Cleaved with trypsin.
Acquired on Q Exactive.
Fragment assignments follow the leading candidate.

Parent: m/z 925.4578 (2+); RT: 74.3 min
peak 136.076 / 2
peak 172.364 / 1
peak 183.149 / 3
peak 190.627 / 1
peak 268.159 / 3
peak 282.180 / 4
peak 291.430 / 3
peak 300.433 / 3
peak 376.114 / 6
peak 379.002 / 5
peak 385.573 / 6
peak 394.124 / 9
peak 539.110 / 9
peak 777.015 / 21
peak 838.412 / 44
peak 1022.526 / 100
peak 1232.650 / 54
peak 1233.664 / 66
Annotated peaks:
838.412 → y8+
1022.526 → y10+
1232.650 → y12+
282.180 → int PIA
394.124 → int YDD
136.076 → imm(Y)
1233.664 → y12+ iso1
Possible sequences:
- [Gln->pyro-Glu]-QLYDDPIAIAAFAAMEK 60%
Precursor neutral mass: 1848.901 Da